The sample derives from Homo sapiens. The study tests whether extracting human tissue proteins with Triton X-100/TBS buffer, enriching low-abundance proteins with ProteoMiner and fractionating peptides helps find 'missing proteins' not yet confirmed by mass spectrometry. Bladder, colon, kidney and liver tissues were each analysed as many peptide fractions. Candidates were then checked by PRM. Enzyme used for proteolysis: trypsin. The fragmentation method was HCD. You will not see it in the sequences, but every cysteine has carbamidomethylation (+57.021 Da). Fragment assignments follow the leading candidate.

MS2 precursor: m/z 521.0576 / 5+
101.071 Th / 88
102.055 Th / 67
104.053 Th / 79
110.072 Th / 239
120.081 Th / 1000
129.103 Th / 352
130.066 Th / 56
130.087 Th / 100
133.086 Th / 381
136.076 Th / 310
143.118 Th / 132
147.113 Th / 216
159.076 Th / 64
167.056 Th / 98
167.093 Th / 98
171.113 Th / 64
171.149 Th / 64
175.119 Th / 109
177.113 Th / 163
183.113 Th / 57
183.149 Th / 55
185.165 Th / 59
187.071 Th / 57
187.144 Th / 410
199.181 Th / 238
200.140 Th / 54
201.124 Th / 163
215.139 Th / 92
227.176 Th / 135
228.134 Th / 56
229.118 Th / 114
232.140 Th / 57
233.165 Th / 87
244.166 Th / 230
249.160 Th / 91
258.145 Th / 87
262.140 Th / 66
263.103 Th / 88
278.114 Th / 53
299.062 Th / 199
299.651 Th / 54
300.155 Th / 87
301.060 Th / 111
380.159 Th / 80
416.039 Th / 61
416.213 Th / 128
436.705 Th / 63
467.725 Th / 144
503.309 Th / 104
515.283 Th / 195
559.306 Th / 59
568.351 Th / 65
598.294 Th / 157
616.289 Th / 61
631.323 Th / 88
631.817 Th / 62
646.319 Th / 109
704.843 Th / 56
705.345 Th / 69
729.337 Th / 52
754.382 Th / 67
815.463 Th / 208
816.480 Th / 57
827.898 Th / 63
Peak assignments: y1 +K = 147.11, y2 +P = 244.17, y5 +PNL = 568.35, y12^2+ = 704.84, y13^2+ +V = 754.38, y14^2+ +M(ox) = 827.90, b2 +KE = 258.15, b4 +SA = 416.21, b5 +V = 515.28, y1-H2O = 129.10, y1-NH3 = 130.09, E immonium = 102.06, M immonium = 104.05, H immonium = 110.07, F immonium = 120.08, Y immonium = 136.08, y12^2+ M+1 = 705.35
Best candidate: KESAVFDAVM(ox)VCSGHHVYPNLPK (90%)
PTMs: oxidation on M10; Chemical formula: C115H177N31O34S2; Calculated monoisotopic mass: 2600.2516 Da; Precursor mass error: +0.0 ppm; Share of listed intensity explained: 40%; Bonds covered: 9 of 22; Protein: Flavin-containing monooxygenase 3 (FMO3, P31513); Protein positions: 135-157